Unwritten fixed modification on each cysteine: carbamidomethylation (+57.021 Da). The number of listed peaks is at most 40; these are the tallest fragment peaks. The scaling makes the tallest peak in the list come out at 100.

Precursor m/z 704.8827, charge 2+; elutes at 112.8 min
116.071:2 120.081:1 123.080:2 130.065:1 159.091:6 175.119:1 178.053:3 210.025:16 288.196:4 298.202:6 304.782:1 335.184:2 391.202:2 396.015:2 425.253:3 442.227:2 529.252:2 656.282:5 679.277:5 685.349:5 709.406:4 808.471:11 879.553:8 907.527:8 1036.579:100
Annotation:
| m/z | ion |
|---|---|
| 116.071 | y1 |
| 159.091 | immonium W |
| 709.406 | b7 |
| 808.471 | b8 |
| 907.527 | b9 |
| 1036.579 | b10 |
What it could be:
1. AAARPELVVEWAP, probability 90%
Mods: none
Chemical formula: C65H101N17O18
Mass error: -0.1 ppm
Explained intensity: 65%
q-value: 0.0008
Protein match: F-box domain-containing protein (CHLRE_12g515000v5, A0A2K3D3N6)
Position in protein: 1012-1024
Organism: Chlamydomonas reinhardtii
Stretches of unproven order: A1-L7, W11-A12

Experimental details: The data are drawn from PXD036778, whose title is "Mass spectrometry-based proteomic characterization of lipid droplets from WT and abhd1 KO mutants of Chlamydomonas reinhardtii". Sample from Chlamydomonas reinhardtii. Sample details: material: isolated lipid droplets; treatment: nitrogen starvation; genotype: abhd1-1 knockout. Enzyme used for proteolysis: trypsin. Note that the instrument was Q Exactive HF.